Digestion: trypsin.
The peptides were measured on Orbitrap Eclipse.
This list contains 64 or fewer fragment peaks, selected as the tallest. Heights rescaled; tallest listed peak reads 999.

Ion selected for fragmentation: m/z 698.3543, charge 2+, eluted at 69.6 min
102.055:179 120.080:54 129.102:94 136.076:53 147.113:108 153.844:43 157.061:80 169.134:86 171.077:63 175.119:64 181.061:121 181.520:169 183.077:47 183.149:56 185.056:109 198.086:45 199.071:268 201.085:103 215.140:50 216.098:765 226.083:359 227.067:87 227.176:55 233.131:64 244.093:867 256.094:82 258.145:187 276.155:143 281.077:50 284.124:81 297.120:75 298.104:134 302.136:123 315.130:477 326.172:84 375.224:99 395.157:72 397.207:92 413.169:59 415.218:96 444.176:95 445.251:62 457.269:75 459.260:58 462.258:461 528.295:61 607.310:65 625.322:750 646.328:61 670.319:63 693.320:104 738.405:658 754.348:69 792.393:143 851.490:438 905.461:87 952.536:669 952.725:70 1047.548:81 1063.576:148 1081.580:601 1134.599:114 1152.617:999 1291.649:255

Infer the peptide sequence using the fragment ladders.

Since the precursor at m/z 698.3543 has charge 2+, its neutral mass is 1394.694 Da.

y series, read from the C-terminus, starting from water plus a proton (19.018):
y1 147.113: +128.095 = K
y2 276.155: +129.042 = E
y3 375.224: +99.069 = V
y4 462.258: +87.034 = S
y5 625.322: +163.064 = Y
y6 738.405: +113.083 = L/I
y7 851.490: +113.085 = L/I
y8 952.536: +101.046 = T
y9 1081.580: +129.044 = E
y10 1152.617: +71.037 = A
The gap from the last y ion to the whole peptide (MH+) is 243.08, which corresponds to a gap that could be D + Q, or E + N, or G + W

Take a proton (1.007) as the start and read the b series from the N-terminus:
b2 244.093: +243.086 = a gap that could be D + Q, or E + N, or G + W
b3 315.130: +71.037 = A
b4 444.176: +129.046 = E

Reading, N- to C-terminus: [gap 243.086]AETLLYSVEK (unresolved stretches are given as masses). L stands for leucine or isoleucine, which have the same mass.

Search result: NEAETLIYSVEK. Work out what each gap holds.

243.086 = NE (calculated 243.086)
Its calculated mass is 1394.693 Da, and the precursor gives 1394.694.

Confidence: 99%
Annotated peaks: imm. E at 102.055, y1-H2O at 129.102, imm. Y at 136.076, y1 at 147.113, internal EA-H2O at 183.077, internal EA at 201.085, internal TL at 215.140, a2 at 216.098, b2-H2O at 226.083, b2-NH3 at 227.067, internal LI at 227.176, b2 at 244.093, y2-H2O at 258.145, y2 at 276.155, internal AET-H2O at 284.124, b3-H2O at 297.120, b3-NH3 at 298.104, internal AET at 302.136, b3 at 315.130, y3 at 375.224, internal AETL at 415.218, b4 at 444.176, internal ETLI at 457.269, y4 at 462.258, y5-H2O at 607.310, y5 at 625.322, y6 at 738.405, y7 at 851.490, y8 at 952.536, y9-H2O at 1063.576, y9 at 1081.580, y10-H2O at 1134.599, y10 at 1152.617